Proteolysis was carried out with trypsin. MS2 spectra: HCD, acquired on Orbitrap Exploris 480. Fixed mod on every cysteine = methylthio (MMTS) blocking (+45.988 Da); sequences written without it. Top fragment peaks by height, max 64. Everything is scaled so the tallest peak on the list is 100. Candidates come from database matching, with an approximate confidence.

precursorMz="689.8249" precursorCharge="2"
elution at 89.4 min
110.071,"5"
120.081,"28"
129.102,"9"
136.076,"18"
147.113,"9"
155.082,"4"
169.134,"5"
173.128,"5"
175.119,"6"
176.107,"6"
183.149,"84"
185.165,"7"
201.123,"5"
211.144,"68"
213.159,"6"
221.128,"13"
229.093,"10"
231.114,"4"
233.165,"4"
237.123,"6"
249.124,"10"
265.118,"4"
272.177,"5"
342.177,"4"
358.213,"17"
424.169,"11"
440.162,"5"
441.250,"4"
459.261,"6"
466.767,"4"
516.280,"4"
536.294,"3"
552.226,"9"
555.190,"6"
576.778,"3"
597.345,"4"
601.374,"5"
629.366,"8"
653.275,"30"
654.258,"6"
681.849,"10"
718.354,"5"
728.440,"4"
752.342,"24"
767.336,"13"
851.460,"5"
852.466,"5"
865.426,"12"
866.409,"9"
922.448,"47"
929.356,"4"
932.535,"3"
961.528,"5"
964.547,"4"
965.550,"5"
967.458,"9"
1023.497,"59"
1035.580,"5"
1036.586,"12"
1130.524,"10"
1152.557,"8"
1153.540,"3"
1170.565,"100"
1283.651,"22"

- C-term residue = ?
  K, lysine.

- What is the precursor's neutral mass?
  1377.635 Da, i.e. (m/z − 1.00728) × 2.

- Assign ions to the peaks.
  147.11 (y1 +K), 440.16 (y4 +GCS), 555.19 (y5 +D), 654.26 (y6 +V), 767.34 (y7 +L), 866.41 (y8 +V), 967.46 (y9 +T), 1130.52 (y10 +Y), 249.12 (b2 +FT), 129.10 (y1-H2O), 231.11 (b2-H2O), 221.13 (a2), 120.08 (imm F), 136.08 (imm Y)

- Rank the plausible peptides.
  FTYTVLVDGCSK
Confidence in the match: high, 99%